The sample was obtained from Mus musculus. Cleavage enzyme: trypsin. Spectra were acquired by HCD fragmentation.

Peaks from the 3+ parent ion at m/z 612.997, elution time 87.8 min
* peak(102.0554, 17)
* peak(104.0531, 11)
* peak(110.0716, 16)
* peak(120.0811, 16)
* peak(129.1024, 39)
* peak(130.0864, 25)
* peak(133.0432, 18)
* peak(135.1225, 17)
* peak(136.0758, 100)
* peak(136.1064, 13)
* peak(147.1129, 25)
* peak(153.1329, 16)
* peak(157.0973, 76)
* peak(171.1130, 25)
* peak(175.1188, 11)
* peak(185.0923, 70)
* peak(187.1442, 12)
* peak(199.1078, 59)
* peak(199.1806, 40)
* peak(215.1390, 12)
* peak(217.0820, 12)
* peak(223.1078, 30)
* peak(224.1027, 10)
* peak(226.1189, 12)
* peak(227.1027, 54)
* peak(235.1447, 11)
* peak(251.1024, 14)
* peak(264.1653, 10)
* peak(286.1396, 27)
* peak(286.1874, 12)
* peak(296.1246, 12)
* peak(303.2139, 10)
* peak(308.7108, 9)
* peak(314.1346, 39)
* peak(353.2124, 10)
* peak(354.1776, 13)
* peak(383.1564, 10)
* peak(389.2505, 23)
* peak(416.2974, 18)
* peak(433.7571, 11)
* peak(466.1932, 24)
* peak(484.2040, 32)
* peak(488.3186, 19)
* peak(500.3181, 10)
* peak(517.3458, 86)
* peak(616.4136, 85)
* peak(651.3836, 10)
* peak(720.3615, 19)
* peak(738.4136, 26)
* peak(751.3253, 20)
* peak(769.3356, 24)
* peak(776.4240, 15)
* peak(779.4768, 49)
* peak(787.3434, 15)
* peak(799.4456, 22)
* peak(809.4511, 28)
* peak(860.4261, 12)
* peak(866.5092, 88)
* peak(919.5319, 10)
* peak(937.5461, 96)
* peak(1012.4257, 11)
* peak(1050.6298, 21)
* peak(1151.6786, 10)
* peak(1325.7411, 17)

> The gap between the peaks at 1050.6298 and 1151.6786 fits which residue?
Observed 101.0488, residue mass 101.0477, matched to threonine (T).

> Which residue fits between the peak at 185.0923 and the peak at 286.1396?
The difference is 101.0473, which corresponds to threonine (T), residue mass 101.0477.

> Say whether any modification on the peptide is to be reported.
Modifications to report: none.

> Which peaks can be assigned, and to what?
mz,ion
102.0554,immonium E
129.1024,y1-18
130.0864,y1-17
136.0758,immonium Y
147.1129,y1
157.0973,a2
171.1130,internal-PT-28
185.0923,b2
187.1442,internal-TI-28
199.1078,internal-PT
215.1390,internal-TI
217.0820,internal-ES
223.1078,internal-SY-28
227.1027,internal-PE
251.1024,internal-SY
286.1396,b3
286.1874,y2-17
296.1246,internal-PES-18
303.2139,y2
308.7108,y5^2
314.1346,internal-PES
416.2974,y3
433.7571,y7^2
500.3181,y4-17
517.3458,y4
616.4136,y5
769.3356,b8-18
776.4240,y14^2
779.4768,y6
787.3434,b8
866.5092,y7
919.5319,y8-18
937.5461,y8
1050.6298,y9
1151.6786,y10
1325.7411,y12

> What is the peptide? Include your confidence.
SPTPESSTIASYVTLRK (very high)

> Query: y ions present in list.
y1, y2, y3, y4, y5, y6, y7, y8, y9, y10, y12 and y14.

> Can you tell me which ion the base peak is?
mz=136.0758; ion=immonium Y; description=the immonium ion of tyrosine